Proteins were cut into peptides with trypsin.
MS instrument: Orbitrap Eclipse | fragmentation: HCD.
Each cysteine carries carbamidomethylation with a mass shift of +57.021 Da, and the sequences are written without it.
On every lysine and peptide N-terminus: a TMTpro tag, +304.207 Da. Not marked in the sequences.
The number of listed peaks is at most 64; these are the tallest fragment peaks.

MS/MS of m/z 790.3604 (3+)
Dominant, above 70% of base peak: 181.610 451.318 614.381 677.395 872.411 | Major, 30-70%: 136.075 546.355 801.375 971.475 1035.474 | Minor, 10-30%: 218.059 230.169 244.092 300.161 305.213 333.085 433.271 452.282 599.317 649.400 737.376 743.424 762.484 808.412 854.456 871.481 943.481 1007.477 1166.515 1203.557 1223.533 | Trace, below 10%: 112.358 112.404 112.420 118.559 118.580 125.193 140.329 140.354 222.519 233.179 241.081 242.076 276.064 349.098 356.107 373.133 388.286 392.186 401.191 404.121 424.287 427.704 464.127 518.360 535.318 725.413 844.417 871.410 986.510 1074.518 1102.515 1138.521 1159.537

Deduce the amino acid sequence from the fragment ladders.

The precursor's neutral mass is 2368.059 Da, given m/z 790.3604 and charge 3+.

The y-ion series, read from the C-terminus, with a start of 19.018 (water plus a proton):
y1 451.318: +432.300 = K(+304.21)
y2 614.381: +163.063 = Y
y3 743.424: +129.043 = E
y4 871.481: +128.057 = Q
y5 986.510: +115.029 = D
y7 1203.557: +217.047 = possibly C(+57.02) + G (order not shown)
Interval from the last y ion to the full peptide (MH+): 1165.51 = a gap of unknown composition

Reading the b ions from the N-terminus, with a proton (1.007) as the start:
b1 452.282: +451.275 = F with the terminal +304.21
b2 599.317: +147.035 = M(+15.99)
b4 801.375: +202.058 = possibly A + M, or D + S (order not shown)
b5 872.411: +71.036 = A
b6 1035.474: +163.063 = Y
b7 1166.515: +131.041 = M
b8 1223.533: +57.018 = G

From b 1223.533, y 986.510 and the neutral mass: 160.03 = C(+57.02)

Result: FM[+15.9949](202.058 Da)AYMGCDQEYK, incomplete where a mass is shown.

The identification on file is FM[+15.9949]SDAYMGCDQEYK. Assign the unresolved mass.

202.058: SD, 202.059 by calculation
Calculated mass 2368.067 Da; observed 2368.059 Da.

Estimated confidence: very strong
Peak identities:
136.075,Y immonium
218.059,int(GC)
244.092,int(DQ)
276.064,int(CD)
305.213,cleaved tag
333.085,int(GCD)
349.098,int(MGC)
373.133,int(DQE)
404.121,int(CDQ)
424.287,a1
451.318,y1
452.282,b1
464.127,int(MGCD)
535.318,b2-64
599.317,b2
614.381,y2
725.413,y3-18
737.376,b4-64
743.424,y3
801.375,b4
808.412,b5-64
844.417,a5
854.456,y4-17
871.481,y4
872.411,b5
971.475,b6-64
986.510,y5
1007.477,a6
1035.474,b6
1102.515,b7-64
1138.521,a7
1159.537,b8-64
1166.515,b7
1203.557,y7
1223.533,b8